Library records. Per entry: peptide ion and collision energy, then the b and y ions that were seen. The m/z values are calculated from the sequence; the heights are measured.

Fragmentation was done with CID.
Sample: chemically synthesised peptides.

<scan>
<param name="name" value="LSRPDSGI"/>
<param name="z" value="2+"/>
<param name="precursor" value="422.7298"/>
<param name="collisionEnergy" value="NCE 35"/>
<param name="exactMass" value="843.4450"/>
<mz>132.102 189.123 201.123 276.155 328.672 357.224 366.188 391.182 488.235 569.304 644.336 656.336 713.358 731.368</mz>
<intensity>14 15 11 10 2 80 1 7 44 26 34 33 100 34</intensity>
<assignment>"y1" "y2" "b2" "y3" "b6++" "b3" "y7++" "y4" "y5" "b5" "y6" "b6" "b7" "y7"</assignment>
</scan>

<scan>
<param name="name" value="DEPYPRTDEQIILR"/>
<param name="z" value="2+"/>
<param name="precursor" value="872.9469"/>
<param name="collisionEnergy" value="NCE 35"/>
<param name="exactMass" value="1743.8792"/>
<mz>620.854 642.430 702.386 750.912 771.472 815.433 859.394 974.421 987.547 1103.464 1344.607 1457.691 1570.775</mz>
<intensity>4 4 1 100 12 87 3 7 3 2 1 1 2</intensity>
<assignment>"y10++" "y5" "y11++" "y12++" "y6" "y13++" "b7" "b8" "y8" "b9" "b11" "b12" "b13"</assignment>
</scan>

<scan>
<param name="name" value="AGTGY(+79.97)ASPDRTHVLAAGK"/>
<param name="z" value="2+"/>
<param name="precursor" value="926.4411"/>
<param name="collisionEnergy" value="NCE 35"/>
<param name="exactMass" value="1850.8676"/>
<mz>275.171 346.208 459.293 476.788 528.711 530.165 534.301 558.361 579.235 582.828 601.202 626.344 647.764 661.862 688.234 695.420 697.298 753.840 783.377 785.287 789.359 796.468 811.888 824.878 853.388 862.412 900.313 952.569 1056.415 1067.596 1157.462 1164.648 1251.680 1294.521 1322.718 1393.590 1506.674 1577.711 1648.748 1705.769</mz>
<intensity>8 19 38 3 2 8 3 23 1 18 3 9 29 6 13 13 38 50 10 56 91 15 19 100 82 94 49 79 16 4 9 57 23 17 15 58 52 26 12 2</intensity>
<assignment>"y3" "y4" "y5" "y9++" "b10++" "b5" "y10++" "y6" "b11++" "y11++" "b6" "y12++" "b12++" "y13++" "b7" "y7" "b13++" "b14++" "y14++" "b8" "b15++" "y8" "y15++" "b16++" "b17++" "y16++" "b9" "y9" "b10" "y10" "b11" "y11" "y12" "b12" "y13" "b13" "b14" "b15" "b16" "b17"</assignment>
</scan>

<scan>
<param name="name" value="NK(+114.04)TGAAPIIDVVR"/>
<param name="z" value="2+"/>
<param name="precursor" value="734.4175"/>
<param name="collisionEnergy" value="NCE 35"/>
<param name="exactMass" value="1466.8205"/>
<mz>274.187 357.188 357.729 373.256 377.696 406.255 441.774 458.236 488.283 490.780 505.803 515.257 548.293 556.327 586.294 597.828 601.367 647.362 657.331 677.396 714.451 754.384 811.504 867.468 882.541 953.578 980.552 1010.599 1095.579 1111.647 1194.648 1293.716</mz>
<intensity>3 59 7 9 3 2 3 29 17 2 8 4 2 3 19 3 11 3 48 57 4 2 89 6 49 16 11 73 5 100 2 4</intensity>
<assignment>"y2" "b2" "y6++" "y3" "b7++" "y7++" "y8++" "b3" "y4" "b9++" "y10++" "b4" "b10++" "y11++" "b5" "b11++" "y5" "b12++" "b6" "y12++" "y6" "b7" "y7" "b8" "y8" "y9" "b9" "y10" "b10" "y11" "b11" "b12"</assignment>
</scan>

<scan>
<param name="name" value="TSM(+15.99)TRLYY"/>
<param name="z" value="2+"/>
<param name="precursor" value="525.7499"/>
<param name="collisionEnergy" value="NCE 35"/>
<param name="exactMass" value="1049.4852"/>
<mz>182.081 189.087 297.139 336.122 345.145 353.681 431.710 435.213 437.170 458.229 475.226 593.271 614.330 706.355 715.377 862.413 869.419 949.445</mz>
<intensity>45 7 4 2 38 4 19 76 4 6 7 17 7 51 17 29 100 2</intensity>
<assignment>"y1" "b2" "b5++" "b3" "y2" "b6++" "y6++" "b7++" "b4" "y3" "y7++" "b5" "y4" "b6" "y5" "y6" "b7" "y7"</assignment>
</scan>

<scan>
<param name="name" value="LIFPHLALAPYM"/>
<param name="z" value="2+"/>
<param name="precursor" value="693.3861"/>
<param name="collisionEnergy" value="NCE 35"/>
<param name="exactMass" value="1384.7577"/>
<mz>227.175 313.122 374.244 410.174 481.212 537.329 580.302 594.296 608.355 618.861 636.844 665.333 721.440 792.477 905.561 976.598 1012.528 1073.651 1159.597 1236.714</mz>
<intensity>3 6 2 57 25 7 32 5 1 22 2 21 4 7 29 100 13 2 16 3</intensity>
<assignment>"b2" "y2" "b3" "y3" "y4" "b10++" "y10++" "y5" "b5" "b11++" "y11++" "y6" "b6" "b7" "b8" "b9" "y9" "b10" "y10" "b11"</assignment>
</scan>

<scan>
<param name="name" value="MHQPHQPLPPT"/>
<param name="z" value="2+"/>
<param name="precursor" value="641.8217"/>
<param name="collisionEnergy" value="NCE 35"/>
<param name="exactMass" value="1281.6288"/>
<mz>217.118 269.107 314.171 380.171 397.165 427.255 428.698 443.743 485.240 494.218 507.772 524.308 533.766 576.301 582.293 631.277 759.336 789.425 886.478 969.472 1014.537 1066.525</mz>
<intensity>17 12 71 3 14 2 2 2 6 2 2 11 43 6 21 5 16 3 24 100 10 16</intensity>
<assignment>"y2" "b2" "y3" "b6++" "b3" "y4" "b7++" "y8++" "b8++" "b4" "y9++" "y5" "b9++" "y10++" "b10++" "b5" "b6" "y7" "y8" "b8" "y9" "b9"</assignment>
</scan>

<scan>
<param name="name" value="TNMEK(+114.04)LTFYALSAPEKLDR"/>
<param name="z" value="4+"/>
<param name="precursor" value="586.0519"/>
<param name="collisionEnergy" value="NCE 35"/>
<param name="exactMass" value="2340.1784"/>
<mz>175.119 216.098 220.794 253.145 330.687 343.529 347.138 359.663 367.208 379.214 403.230 414.732 416.205 421.563 458.248 466.729 470.586 476.181 504.268 514.790 531.325 540.263 541.963 550.309 621.795 622.676 631.841 646.992 657.313 660.367 665.690 684.687 705.375 709.370 713.855 718.319 747.384 755.899 757.420 792.890 812.441 828.457 831.403 915.489 932.451 933.510 1079.519</mz>
<intensity>2 11 3 1 2 2 5 2 2 11 1 17 7 24 34 26 22 10 22 91 32 21 8 99 15 15 100 3 23 8 13 2 66 68 6 9 6 34 18 7 6 3 11 3 10 4 5</intensity>
<assignment>"y1" "b2" "y5+++" "y6+++" "y5++" "y9+++" "b3" "b5++" "y10+++" "y6++" "y3" "y7++" "b6++" "y11+++" "y8++" "b7++" "y12+++" "b4" "y13+++" "y9++" "y4" "b8++" "y14+++" "y10++" "b9++" "y15+++" "y11++" "b16+++" "b10++" "y5" "y16+++" "b17+++" "y12++" "y17+++" "b11++" "b5" "y18+++" "y13++" "y6" "b13++" "y14++" "y7" "b6" "y8" "b7" "y15++" "b8"</assignment>
</scan>

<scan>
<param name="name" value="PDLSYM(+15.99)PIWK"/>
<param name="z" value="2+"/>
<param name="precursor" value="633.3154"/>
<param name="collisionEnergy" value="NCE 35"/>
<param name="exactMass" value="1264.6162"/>
<mz>213.087 326.171 333.192 345.686 413.203 427.217 446.276 470.733 527.276 543.329 576.266 584.789 690.364 723.302 820.355 853.428 933.439 940.460 1053.544 1119.518 1168.571</mz>
<intensity>37 30 19 4 13 2 5 4 13 64 15 16 40 32 9 70 18 100 68 17 22</intensity>
<assignment>"b2" "b3" "y2" "y5++" "b4" "y6++" "y3" "y7++" "y8++" "y4" "b5" "y9++" "y5" "b6" "b7" "y6" "b8" "y7" "y8" "b9" "y9"</assignment>
</scan>

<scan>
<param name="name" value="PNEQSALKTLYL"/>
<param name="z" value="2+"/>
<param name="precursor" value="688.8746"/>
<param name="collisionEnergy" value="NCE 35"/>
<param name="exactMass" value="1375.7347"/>
<mz>212.103 295.165 341.146 375.742 408.249 434.730 454.776 469.204 485.254 509.297 518.805 541.796 556.236 583.327 623.327 627.273 637.392 640.348 740.357 750.476 821.513 868.452 908.545 969.500 1036.604 1082.584 1165.646 1245.647 1279.689</mz>
<intensity>7 54 21 7 4 3 5 32 7 7 7 13 20 4 39 23 64 4 76 22 17 30 33 14 11 100 17 5 5</intensity>
<assignment>"b2" "y2" "b3" "y6++" "y3" "b8++" "y8++" "b4" "b9++" "y4" "y9++" "b10++" "b5" "y10++" "b11++" "b6" "y5" "y11++" "b7" "y6" "y7" "b8" "y8" "b9" "y9" "b10" "y10" "b11" "y11"</assignment>
</scan>

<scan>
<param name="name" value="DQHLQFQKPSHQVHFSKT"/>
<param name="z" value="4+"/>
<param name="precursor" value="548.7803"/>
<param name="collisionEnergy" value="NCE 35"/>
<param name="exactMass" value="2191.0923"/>
<mz>240.134 244.093 248.160 310.164 335.193 381.152 385.185 389.868 423.727 432.567 449.214 475.253 482.261 492.257 494.236 513.262 524.276 525.267 535.773 561.788 566.962 570.953 584.299 604.657 605.304 619.320 619.976 622.294 648.346 648.987 650.343 673.834 691.685 693.029 712.376 718.388 737.863 769.363 785.910 787.397 846.447 849.939 855.927 897.421 906.481 929.461 972.977</mz>
<intensity>8 21 8 17 8 21 8 17 12 12 8 4 25 83 21 17 54 58 62 17 33 29 71 46 88 38 33 25 25 75 100 46 58 12 8 17 17 17 21 33 12 8 12 33 8 8 12</intensity>
<assignment>"y6+++" "b2" "y2" "y5++" "y3" "b3" "b6++" "y10+++" "y7++" "y11+++" "b7++" "y12+++" "y4" "y8++" "b4" "b8++" "y13+++" "b13+++" "y9++" "b9++" "y14+++" "b14+++" "y10++" "y15+++" "b10++" "y5" "b15+++" "b5" "y11++" "b16+++" "y16+++" "b11++" "b17+++" "y17+++" "y12++" "y6" "b12++" "b6" "y13++" "b13++" "y7" "y14++" "b14++" "b7" "y15++" "b15++" "b16++"</assignment>
</scan>

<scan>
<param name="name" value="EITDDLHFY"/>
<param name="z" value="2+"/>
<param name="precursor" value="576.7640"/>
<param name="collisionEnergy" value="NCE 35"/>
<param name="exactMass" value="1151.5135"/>
<mz>182.081 243.134 329.150 344.182 405.177 412.693 455.701 459.209 466.208 486.227 512.243 687.320 694.320 809.346 824.378 910.394 971.447</mz>
<intensity>19 9 24 9 1 2 100 6 51 27 7 3 51 62 7 41 17</intensity>
<assignment>"y1" "b2" "y2" "b3" "y6++" "b7++" "y7++" "b4" "y3" "b8++" "y8++" "b6" "y5" "y6" "b7" "y7" "b8"</assignment>
</scan>